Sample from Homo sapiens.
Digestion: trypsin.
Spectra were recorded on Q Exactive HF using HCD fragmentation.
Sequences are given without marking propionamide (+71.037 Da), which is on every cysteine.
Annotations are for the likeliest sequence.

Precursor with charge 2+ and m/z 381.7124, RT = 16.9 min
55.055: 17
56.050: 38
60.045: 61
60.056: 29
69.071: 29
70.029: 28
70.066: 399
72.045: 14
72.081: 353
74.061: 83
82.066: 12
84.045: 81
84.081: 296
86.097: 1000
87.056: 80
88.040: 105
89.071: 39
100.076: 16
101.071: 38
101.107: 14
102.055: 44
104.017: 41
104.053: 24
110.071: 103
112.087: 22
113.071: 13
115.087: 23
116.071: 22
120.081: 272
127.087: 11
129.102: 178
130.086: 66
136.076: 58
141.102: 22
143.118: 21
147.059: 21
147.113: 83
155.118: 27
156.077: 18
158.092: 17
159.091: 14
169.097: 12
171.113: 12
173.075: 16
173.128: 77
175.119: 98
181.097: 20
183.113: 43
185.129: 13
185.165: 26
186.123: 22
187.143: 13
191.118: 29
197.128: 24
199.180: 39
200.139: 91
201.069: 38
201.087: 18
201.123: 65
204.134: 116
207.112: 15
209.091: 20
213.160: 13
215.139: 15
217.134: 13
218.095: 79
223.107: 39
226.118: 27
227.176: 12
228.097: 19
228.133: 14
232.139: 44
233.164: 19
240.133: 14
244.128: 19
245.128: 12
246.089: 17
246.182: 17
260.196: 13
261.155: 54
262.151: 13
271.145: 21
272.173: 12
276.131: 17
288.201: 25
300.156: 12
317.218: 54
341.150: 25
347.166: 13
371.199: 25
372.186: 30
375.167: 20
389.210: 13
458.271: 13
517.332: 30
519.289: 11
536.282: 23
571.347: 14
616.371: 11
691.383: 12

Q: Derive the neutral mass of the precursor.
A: From (m/z − 1.00728) × 2 we get 761.410 Da.

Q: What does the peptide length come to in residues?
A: 7 residues long.

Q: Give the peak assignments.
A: 147.113: y1; 204.134: y2; 317.218: y3; 517.332: y5; 691.383: y6; 246.089: b2; 129.102: y1-H2O; 130.086: y1-NH3; 186.123: y2-H2O; 218.095: a2; 375.167: int(CSL); 60.045: imm. S; 84.081: imm. K-NH3; 86.097: imm. L/I; 101.107: imm. K

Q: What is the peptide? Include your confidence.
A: ACSLLGK
Reliability: fairly confident, 90%
Could also be: none

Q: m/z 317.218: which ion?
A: mz=317.218; ion=y3; description=the last 3 residues (LGK), charge 1+

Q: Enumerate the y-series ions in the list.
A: y1, y2, y3, y5 and y6.

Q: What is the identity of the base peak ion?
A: The ion at m/z 86.097 is imm. L/I, corresponding to the immonium ion of leucine or isoleucine.

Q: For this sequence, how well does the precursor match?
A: The expected m/z is 381.7126, making the error -0.4 ppm.